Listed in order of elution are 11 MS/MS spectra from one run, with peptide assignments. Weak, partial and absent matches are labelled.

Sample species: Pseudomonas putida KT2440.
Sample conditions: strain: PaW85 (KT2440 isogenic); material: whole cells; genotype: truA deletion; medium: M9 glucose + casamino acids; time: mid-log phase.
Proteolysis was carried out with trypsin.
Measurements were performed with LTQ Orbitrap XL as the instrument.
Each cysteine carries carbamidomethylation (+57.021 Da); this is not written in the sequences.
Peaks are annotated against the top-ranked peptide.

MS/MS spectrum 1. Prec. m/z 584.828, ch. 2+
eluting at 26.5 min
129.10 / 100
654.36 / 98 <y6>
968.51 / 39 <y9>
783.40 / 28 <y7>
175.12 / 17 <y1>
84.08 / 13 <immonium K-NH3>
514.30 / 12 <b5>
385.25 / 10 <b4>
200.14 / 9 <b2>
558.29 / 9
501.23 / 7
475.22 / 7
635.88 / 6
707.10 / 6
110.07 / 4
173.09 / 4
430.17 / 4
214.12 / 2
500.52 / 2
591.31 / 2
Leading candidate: AKGKEPPAVDR at M+1
Chance of being right: 85%
Calculated mass: 1166.6408 Da
Intensity explained: 59%
Backbone bonds with an ion: 4 of 10
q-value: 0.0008

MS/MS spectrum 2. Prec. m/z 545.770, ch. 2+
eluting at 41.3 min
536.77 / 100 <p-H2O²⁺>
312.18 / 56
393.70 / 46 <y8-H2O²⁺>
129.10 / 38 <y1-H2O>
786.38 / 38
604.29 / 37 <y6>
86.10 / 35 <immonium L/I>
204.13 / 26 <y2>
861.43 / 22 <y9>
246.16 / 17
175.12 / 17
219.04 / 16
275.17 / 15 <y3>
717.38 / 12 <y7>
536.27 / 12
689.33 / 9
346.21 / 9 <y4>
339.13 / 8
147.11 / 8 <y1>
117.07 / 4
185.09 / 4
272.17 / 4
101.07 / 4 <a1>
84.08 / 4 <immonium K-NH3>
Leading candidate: QTGSIEQ[Deamidated]AAGK
Chance of being right: 95%
Calculated mass: 1089.5302 Da
Intensity explained: 66%
Backbone bonds with an ion: 7 of 10
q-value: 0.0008

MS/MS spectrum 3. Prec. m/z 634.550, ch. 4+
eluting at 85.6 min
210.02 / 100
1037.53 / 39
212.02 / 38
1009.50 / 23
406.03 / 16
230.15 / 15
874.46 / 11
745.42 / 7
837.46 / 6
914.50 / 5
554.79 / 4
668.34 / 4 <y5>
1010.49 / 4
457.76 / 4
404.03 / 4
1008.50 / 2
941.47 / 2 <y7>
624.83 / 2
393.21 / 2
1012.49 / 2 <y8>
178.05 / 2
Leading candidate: QAEDPSQPRDAQAQACIEQHVR at M+1
Chance of being right: 60%

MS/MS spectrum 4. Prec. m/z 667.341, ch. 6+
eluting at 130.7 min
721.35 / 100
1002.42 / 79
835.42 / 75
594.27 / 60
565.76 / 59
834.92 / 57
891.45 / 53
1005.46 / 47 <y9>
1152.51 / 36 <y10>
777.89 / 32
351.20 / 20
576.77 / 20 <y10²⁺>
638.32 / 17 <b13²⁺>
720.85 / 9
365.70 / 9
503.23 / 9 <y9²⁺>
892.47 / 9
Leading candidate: HTKPNPMAGVQGGIVEKEAPLHASNVAIFN[Deamidated]GETNKADR
Chance of being right: 40%
Lower-ranked matches: HTKPNPMAGVQGGIVEKEAPLHASNVAIFNGETN[Deamidated]KADR [15%]

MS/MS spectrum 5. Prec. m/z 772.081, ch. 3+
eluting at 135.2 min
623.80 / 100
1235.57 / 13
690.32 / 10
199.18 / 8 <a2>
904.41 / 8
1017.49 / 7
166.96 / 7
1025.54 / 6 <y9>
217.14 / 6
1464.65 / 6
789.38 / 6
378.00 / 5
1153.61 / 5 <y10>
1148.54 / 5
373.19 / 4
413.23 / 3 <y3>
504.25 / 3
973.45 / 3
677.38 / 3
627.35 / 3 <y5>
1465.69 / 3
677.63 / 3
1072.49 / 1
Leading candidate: LLQGTGVSYQIQGNQVTIHTR at M+1
Chance of being right: 60%

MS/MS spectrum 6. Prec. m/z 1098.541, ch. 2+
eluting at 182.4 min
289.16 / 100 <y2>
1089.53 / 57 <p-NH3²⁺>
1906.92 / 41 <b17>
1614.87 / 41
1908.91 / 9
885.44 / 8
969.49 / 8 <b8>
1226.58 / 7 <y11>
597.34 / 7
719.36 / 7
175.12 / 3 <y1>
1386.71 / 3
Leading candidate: RFGAQFYVPNAPSWGLDNR at M+1
Chance of being right: 60%

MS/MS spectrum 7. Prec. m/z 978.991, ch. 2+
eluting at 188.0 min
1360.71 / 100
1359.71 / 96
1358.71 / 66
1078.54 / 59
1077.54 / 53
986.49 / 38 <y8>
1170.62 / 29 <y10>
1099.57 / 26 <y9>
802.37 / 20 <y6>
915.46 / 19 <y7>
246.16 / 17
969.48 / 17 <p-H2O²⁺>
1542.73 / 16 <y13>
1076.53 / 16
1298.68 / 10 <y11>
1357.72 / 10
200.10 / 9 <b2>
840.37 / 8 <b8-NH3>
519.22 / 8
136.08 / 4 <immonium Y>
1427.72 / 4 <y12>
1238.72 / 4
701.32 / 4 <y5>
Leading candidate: QATLDEQALALTAYEYR at M+1
Chance of being right: 99%
Calculated mass: 1954.9636 Da
Intensity explained: 32%
Backbone bonds with an ion: 10 of 16
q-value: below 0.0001

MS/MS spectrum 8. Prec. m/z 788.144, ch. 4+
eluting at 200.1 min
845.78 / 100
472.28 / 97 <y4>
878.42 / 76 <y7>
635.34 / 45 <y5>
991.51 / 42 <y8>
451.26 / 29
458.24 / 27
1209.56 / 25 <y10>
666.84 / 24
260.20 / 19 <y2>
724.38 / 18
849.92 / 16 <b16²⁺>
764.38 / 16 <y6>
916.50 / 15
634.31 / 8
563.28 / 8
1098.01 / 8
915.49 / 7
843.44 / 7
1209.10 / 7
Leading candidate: IVSVQSGNWEIDKGNAVAASMLNEYPDLK at M+1
Chance of being right: 85%
Calculated mass: 3147.5547 Da
Intensity explained: 57%
Backbone bonds with an ion: 8 of 28
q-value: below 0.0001

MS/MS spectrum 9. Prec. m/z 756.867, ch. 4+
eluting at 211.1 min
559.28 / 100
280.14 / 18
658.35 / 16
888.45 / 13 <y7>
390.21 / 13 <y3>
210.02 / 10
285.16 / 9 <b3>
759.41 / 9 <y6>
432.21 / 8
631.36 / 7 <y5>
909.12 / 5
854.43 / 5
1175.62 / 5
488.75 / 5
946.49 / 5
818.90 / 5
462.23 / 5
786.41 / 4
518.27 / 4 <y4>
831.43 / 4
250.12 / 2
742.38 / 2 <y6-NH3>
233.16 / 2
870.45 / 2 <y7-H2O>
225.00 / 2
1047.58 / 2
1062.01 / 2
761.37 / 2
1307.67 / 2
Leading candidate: GINYSISSACATSAHCIGTALEQIQWGK at M+1
Chance of being right: 30%
Lower-ranked matches: GLNYSISSACATSAHCIGTALEQIQWGK at M+1 [30%]

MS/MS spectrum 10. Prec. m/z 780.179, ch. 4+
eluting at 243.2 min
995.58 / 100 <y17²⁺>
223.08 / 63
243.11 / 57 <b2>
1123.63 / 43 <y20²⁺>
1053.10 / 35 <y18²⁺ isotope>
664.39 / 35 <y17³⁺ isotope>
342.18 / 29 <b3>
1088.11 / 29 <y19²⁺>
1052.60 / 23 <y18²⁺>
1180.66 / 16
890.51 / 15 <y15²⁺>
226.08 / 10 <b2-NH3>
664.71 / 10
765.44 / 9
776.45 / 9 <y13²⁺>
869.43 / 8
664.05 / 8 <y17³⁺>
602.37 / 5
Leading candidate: NQVMDGLLAANPIEVPKALLENEVNRLR at M+1
Chance of being right: 90%
Calculated mass: 3115.6812 Da
Intensity explained: 78%
Backbone bonds with an ion: 8 of 27
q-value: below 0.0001

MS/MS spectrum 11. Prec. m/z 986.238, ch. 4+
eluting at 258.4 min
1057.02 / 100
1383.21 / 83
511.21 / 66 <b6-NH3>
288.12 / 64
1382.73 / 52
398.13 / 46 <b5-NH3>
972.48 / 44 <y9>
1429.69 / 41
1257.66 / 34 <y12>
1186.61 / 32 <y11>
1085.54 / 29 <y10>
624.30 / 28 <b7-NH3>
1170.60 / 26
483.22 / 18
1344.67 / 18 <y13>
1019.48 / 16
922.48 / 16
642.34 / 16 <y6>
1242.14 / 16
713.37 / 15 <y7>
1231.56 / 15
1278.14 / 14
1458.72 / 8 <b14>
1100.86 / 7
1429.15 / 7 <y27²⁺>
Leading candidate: GNDGALILTDLPFMAHATPEQAFANSATLMQAGAHMVK at M+2
Chance of being right: 50%